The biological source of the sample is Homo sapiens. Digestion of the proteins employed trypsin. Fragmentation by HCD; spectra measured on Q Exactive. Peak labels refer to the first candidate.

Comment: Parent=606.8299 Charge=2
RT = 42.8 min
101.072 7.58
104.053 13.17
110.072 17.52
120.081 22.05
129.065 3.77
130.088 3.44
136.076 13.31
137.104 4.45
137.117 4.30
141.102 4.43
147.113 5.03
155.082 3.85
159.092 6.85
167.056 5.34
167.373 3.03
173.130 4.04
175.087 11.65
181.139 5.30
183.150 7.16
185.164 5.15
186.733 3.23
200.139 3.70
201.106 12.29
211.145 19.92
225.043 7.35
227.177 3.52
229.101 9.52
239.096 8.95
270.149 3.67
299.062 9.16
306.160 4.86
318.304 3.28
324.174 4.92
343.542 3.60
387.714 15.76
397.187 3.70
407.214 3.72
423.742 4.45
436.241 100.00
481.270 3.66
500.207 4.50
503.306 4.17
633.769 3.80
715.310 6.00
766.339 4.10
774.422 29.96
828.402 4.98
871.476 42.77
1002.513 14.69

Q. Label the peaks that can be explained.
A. 101.072 -> immonium Q | 104.053 -> immonium M | 181.139 -> y1 | 183.150 -> a2 | 201.106 -> PM-28 internal | 211.145 -> b2 | 229.101 -> PM internal | 324.174 -> b3-18 | 387.714 -> y7^2 | 436.241 -> y8^2 | 503.306 -> y4 | 774.422 -> y7 | 871.476 -> y8 | 1002.513 -> y9

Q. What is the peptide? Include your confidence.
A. IPMPPSSPQPR[+6.0201], secure, 99%

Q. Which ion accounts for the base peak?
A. m/z 436.241 = y8^2; the last 8 residues (PPSSPQPR), charge 2+.